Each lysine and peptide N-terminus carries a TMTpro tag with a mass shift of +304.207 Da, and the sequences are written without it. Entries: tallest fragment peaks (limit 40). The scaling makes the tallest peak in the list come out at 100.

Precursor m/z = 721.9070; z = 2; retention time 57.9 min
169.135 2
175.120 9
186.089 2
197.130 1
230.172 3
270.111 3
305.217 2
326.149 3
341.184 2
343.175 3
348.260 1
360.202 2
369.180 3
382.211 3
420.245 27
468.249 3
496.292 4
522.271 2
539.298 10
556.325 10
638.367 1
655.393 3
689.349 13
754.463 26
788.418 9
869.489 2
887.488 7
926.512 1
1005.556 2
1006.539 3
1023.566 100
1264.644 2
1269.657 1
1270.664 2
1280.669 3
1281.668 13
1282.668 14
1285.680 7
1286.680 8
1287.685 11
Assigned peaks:
- y1 +R, 175.120
- y3 +GQ, 360.202
- y5 +PV, 556.325
- y6 +V, 655.393
- y7 +V, 754.463
- y8 +D, 869.489
- y9 +G, 926.512
- y10 +P, 1023.566
- b1 +D, 420.245
- b4 +PGD, 689.349
- b5 +V, 788.418
- b6 +V, 887.488
- y3-17, 343.175
- y5-17, 539.298
- y6-17, 638.367
- y10-18, 1005.556
- y10-17, 1006.539
- VP-28 internal, 169.135
- GQ internal, 186.089
- VP internal, 197.130
- PGD internal, 270.111
- PGDV internal, 369.180
- PVGQ internal, 382.211
- PGDVV internal, 468.249
- intact tag, 305.217
What it could be:
1. DPGDVVPVGQR - very high, 99%
PTMs: only the fixed ones; Monoisotopic mass: 1441.7850 Da; Matched intensity: 76%; Protein: Integral membrane protein 2B (Itm2b, O89051); Protein positions: 40-50; Order taken from the database: P7-V8, G9-Q10

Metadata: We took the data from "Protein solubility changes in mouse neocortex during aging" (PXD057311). The biological source of the sample is Mus musculus. The study examines how protein solubility changes in mouse neocortex during aging, profiling the insoluble proteome (insolubilome) as a readout of proteostasis. Neocortex tissue fractions from mice of different ages were labelled with 18-plex TMT, pooled and fractionated, so every run contains all conditions. Neocortex tissue fractions run on short gels, in-gel trypsin digestion, TMT 18-plex labelling, pooling, basic pH reverse phase fractionation, nano C18 LC-MS/MS (90 min gradient) in data-dependent HCD mode on an Orbitrap. Sample details: run type: fraction series; material: neocortex; fraction: basic pH fraction 42. Digestion: trypsin. Instrument and fragmentation method: Orbitrap Exploris 480, HCD.